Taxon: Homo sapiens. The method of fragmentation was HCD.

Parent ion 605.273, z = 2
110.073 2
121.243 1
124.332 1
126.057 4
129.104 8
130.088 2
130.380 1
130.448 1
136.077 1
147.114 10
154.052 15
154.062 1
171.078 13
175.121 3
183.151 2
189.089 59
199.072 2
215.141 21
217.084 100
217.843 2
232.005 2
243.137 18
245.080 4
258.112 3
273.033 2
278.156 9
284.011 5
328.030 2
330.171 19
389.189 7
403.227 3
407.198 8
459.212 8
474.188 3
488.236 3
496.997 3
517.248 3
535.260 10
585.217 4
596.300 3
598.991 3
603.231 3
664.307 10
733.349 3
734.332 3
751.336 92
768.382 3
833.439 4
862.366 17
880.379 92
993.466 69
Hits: {"SEIESEQEMK": "very high"}
PTMs: none; Elemental formula: C48H80N12O22S; Monoisotopic mass: 1208.5231 Da; Explained intensity: 86%; Organism: Homo sapiens; Measured neutral mass: 1208.531 Da; Stretches of unproven order: S1-E2
Peak identities:
217.084 b2
751.336 y6
880.379 y7
993.466 y8
189.089 a2
215.141 internal EI-CO
330.171 b3
243.137 internal EI
862.366 y7-H2O
147.114 y1
664.307 y5
535.260 y4
278.156 y2
459.212 b4
129.104 y1-H2O
407.198 y3
389.189 y3-H2O
258.112 internal EQ
488.236 y8-H2O^2
474.188 internal ESEQ
517.248 y4-H2O
130.088 y1-NH3
199.072 b2-H2O